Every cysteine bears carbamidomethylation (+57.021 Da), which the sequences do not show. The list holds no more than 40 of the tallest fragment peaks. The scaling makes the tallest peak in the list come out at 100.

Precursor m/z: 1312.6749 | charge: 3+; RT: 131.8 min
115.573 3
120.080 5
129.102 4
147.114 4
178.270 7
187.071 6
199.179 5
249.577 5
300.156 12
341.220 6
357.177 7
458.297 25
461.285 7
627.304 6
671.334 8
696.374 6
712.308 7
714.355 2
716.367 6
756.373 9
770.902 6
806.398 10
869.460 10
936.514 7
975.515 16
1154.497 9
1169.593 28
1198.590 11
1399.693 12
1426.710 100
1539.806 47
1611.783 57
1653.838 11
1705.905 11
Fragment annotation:
120.080,imm. F
129.102,y1-H2O
147.114,y1
187.071,b2
300.156,b3
341.220,internal ILN
357.177,internal ELN
458.297,y4
671.334,b6
806.398,y15^2+
975.515,y9
1169.593,y11
1198.590,b11
1399.693,y13
1426.710,b13
1539.806,b14
1611.783,y15
Interpretation: DALLEELNKGDLDLIILNFANPDMVGHSGMLEPTIK
Assignment confidence: 0.90
Modified residues: none
Calculated monoisotopic mass: 3935.0060 Da
Error: -0.8 ppm
Intensity explained: 75%
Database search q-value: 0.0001
Protein's organism: Staphylococcus aureus

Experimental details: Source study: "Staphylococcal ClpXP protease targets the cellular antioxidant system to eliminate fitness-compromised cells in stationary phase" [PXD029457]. The sample comes from Staphylococcus aureus. The sample was digested using trypsin. Instrument = Orbitrap Fusion Lumos.